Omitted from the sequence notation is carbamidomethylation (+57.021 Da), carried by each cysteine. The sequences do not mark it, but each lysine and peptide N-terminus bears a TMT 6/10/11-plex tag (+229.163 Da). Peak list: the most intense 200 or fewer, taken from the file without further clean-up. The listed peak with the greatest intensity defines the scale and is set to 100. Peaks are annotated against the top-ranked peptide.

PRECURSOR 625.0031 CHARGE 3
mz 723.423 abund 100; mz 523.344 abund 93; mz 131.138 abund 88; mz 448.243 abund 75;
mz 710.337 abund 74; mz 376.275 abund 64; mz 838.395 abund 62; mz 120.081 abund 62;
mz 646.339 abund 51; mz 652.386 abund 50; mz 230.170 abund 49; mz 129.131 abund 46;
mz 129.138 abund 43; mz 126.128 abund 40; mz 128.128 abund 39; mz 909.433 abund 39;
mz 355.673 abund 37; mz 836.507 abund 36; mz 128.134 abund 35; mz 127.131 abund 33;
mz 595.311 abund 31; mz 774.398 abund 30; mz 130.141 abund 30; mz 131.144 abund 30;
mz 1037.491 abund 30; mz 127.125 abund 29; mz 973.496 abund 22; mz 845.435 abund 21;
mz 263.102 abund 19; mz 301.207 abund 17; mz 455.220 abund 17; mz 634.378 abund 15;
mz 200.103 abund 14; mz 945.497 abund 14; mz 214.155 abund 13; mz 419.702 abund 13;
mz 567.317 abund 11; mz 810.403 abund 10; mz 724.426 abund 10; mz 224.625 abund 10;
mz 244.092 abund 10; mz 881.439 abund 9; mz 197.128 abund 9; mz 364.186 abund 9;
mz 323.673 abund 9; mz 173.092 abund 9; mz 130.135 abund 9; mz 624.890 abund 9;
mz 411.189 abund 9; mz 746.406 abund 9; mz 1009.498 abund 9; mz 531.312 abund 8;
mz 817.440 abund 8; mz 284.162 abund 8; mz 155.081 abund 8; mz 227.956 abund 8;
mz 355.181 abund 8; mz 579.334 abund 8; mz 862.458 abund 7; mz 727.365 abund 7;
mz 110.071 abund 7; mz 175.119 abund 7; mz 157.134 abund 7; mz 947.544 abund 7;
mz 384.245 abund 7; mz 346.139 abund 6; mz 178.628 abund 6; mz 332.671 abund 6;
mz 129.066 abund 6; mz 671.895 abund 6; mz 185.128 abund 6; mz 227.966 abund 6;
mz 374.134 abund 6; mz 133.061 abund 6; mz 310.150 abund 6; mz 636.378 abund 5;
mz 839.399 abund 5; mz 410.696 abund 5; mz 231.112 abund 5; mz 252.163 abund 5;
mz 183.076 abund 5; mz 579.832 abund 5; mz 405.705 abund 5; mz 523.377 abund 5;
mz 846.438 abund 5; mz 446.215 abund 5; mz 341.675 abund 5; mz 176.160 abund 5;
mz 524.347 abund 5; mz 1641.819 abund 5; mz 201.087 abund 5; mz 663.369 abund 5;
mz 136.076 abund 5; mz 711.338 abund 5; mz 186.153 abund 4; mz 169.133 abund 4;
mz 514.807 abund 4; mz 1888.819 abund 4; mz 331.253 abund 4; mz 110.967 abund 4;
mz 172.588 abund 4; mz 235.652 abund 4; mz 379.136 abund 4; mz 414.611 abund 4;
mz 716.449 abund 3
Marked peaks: 376.275: y1 +K; 523.344: y2 +F; 652.386: y3 +E; 723.423: y4 +A; 836.507: y5 +I; 301.207: b1 +A; 448.243: b2 +M(+15.99); 595.311: b3 +F; 710.337: b4 +D; 838.395: b5 +Q; 909.433: b6 +A; 1037.491: b7 +Q; 634.378: y3-H2O; 947.544: y6-NH3; 384.245: b2-CH4SO; 531.312: b3-CH4SO; 646.339: b4-CH4SO; 774.398: b5-CH4SO; 845.435: b6-CH4SO; 973.496: b7-CH4SO; 567.317: a3; 810.403: a5; 881.439: a6; 1009.498: a7; 157.134: int(IA-CO); 173.092: int(AE-CO); 183.076: int(AE-H2O); 185.128: int(IA); 200.103: int(QA); 201.087: int(AE); 244.092: int(DQ); 263.102: int(FD); 120.081: F immonium; 230.170: intact tag; 126.128: reporter ion; 127.125: reporter ion; 127.131: reporter ion; 128.128: reporter ion; 128.134: reporter ion; 129.131: reporter ion; 129.138: reporter ion; 130.135: reporter ion; 130.141: reporter ion; 131.138: reporter ion; 131.144: reporter ion; 524.347: y2 iso1; 711.338: b4 iso1; 724.426: y4 iso1; 839.399: b5 iso1; 846.438: b6-CH4SO iso1
Rank 1: AM(+15.99)FDQAQIAEFK
Est. probability: 99%
Alternatives: none close
Monoisotopic mass: 1871.9857 Da | Precursor mass error: +0.9 ppm | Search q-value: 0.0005 | Protein: Myosin regulatory light chain sqh (sqh, P40423) | Residues: 26-37 | Taxon: Drosophila melanogaster | Precursor neutral mass: 1871.987 Da | Specificity: one end was not made by the enzyme | Stretches of unproven order: none

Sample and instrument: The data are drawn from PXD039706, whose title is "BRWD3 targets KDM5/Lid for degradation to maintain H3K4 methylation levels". The biological source of the sample is Drosophila melanogaster. Sample details: material: embryos; time: 18-24 h after egg laying; extract: anti-HA immunoprecipitation; mixed conditions: BRWD3-HA IP and Oregon-R control IP, 3 replicates each. Protease for the digest: trypsin. MS instrument: Orbitrap Fusion | fragmentation: HCD.